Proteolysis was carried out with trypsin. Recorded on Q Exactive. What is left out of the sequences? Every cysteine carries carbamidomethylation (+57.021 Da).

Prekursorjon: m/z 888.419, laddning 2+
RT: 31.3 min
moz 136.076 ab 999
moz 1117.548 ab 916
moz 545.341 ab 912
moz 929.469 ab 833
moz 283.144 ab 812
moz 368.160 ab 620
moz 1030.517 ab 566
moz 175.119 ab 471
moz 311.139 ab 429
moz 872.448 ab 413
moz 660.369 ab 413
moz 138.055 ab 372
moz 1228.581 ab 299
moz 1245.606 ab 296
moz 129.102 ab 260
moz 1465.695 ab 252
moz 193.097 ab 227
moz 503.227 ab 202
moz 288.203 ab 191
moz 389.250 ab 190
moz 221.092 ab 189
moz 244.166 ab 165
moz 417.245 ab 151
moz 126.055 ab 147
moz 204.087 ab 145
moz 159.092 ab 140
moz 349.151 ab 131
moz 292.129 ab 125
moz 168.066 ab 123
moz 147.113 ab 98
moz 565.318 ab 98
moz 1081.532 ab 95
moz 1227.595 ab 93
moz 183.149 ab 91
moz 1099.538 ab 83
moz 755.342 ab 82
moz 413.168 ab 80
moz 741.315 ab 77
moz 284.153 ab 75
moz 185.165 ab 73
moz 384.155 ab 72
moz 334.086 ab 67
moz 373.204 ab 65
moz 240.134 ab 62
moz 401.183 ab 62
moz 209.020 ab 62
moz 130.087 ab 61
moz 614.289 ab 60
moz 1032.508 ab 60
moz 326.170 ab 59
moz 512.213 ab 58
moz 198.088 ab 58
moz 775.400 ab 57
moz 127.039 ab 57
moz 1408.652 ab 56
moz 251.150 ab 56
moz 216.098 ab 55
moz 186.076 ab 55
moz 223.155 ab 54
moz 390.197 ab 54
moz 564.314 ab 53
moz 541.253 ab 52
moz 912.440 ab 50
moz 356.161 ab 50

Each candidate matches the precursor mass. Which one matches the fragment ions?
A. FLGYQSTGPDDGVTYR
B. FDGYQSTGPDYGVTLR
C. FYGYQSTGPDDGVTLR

Choice C (FYGYQSTGPDDGVTLR). Matches among the b and y ions: 1 for A, 4 for B and 14 for C.

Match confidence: high
Marked peaks: 136.076 Imm-Y, 175.119 y1, 193.097 int(YG-CO), 198.088 int(QS-H2O), 216.098 int(QS), 221.092 int(YG), 283.144 a2, 288.203 y2, 292.129 int(YQ), 311.139 b2, 349.151 int(GYQ), 368.160 b3, 384.155 int(YGY), 389.250 y3, 512.213 int(YGYQ), 545.341 y5, 660.369 y6, 775.400 y7, 872.448 y8, 912.440 y9-NH3, 929.469 y9, 1030.517 y10, 1099.538 y11-H2O, 1117.548 y11, 1227.595 y12-H2O, 1228.581 y12-NH3, 1245.606 y12, 1465.695 y14